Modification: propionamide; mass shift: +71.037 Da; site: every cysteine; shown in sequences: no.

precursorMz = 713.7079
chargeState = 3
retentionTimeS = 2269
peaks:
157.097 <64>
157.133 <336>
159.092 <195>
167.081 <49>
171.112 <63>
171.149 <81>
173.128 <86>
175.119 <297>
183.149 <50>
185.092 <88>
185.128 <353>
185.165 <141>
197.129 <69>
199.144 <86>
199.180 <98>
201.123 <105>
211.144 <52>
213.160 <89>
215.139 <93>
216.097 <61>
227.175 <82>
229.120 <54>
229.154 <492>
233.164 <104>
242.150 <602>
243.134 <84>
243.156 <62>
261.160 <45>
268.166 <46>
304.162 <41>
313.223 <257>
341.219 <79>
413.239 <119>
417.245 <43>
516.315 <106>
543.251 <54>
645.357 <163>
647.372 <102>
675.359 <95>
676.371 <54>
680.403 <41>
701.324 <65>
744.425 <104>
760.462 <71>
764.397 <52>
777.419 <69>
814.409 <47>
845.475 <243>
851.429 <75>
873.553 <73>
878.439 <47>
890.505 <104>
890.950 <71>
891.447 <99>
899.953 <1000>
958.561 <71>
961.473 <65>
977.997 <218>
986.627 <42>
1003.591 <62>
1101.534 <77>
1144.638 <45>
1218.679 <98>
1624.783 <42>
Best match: unknown

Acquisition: Sample: Homo sapiens. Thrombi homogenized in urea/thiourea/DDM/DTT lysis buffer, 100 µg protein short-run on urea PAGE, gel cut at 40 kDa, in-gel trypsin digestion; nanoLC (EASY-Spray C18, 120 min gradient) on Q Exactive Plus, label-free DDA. Sample conditions: material: cerebral thrombus; clinical group: acute ischemic stroke with large vessel occlusion; treatment: mechanical thrombectomy; extract: gel portion 130-40 kDa, in-gel tryptic digest. Proteins were digested with trypsin. Dissociation method: HCD.